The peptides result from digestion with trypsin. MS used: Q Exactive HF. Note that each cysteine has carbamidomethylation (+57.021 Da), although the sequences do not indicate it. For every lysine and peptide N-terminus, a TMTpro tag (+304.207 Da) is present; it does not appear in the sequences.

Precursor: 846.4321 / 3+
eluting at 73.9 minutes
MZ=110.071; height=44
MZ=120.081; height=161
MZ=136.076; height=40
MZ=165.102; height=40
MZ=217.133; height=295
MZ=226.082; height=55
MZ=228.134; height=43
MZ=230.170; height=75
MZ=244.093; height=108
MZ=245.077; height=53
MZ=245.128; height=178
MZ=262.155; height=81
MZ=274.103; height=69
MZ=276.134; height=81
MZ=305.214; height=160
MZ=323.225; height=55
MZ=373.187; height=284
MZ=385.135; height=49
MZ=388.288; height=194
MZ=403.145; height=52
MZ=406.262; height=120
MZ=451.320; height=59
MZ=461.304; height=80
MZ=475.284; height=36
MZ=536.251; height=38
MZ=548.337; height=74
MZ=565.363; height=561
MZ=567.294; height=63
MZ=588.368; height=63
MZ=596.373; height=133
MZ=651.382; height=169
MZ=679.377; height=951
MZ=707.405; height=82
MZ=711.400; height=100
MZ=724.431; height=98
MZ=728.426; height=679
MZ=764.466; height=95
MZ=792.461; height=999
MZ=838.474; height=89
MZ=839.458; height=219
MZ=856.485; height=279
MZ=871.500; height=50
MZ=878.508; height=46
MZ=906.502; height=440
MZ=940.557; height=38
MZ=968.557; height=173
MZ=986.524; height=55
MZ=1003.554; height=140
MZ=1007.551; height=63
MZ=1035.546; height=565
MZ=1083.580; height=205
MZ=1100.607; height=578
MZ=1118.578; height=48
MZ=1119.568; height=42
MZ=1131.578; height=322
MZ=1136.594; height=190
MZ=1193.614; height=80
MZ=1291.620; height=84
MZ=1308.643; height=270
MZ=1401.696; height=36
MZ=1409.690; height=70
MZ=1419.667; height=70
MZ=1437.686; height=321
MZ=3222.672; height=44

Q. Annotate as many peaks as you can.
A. y2 (565.363), y3 (728.426), y4 (856.485), y5 (1003.554), y6 (1100.607), y9 (1401.696), b1 (406.262), b3 (679.377), b4 (792.461), b5 (906.502), b6 (1035.546), b7 (1136.594), b8 (1193.614), b9 (1308.643), b10 (1437.686), y2-17 (548.337), y3-17 (711.400), y4-18 (838.474), y4-17 (839.458), y5-17 (986.524), y6-17 (1083.580), b7-18 (1118.578), b7-17 (1119.568), b9-17 (1291.620), b10-18 (1419.667), a3 (651.382), a4 (764.466), a5 (878.508), a6 (1007.551), a10 (1409.690), int PF-28 (217.133), int NE-18 (226.082), int LN (228.134), int NE (244.093), int DE (245.077), int PF (245.128), int TGD (274.103), int FQ (276.134), int PFQ (373.187), int ETGD (403.145), int PFQY (536.251), int YK (596.373), int QYK (724.431), int FQYK (871.500), int PFQYK (968.557), Imm-F (120.081), Imm-Y (136.076), whole tag (305.214)

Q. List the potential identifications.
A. TCLLNETGDEPFQYKN
Conf.: 99%
Alternatives: nothing close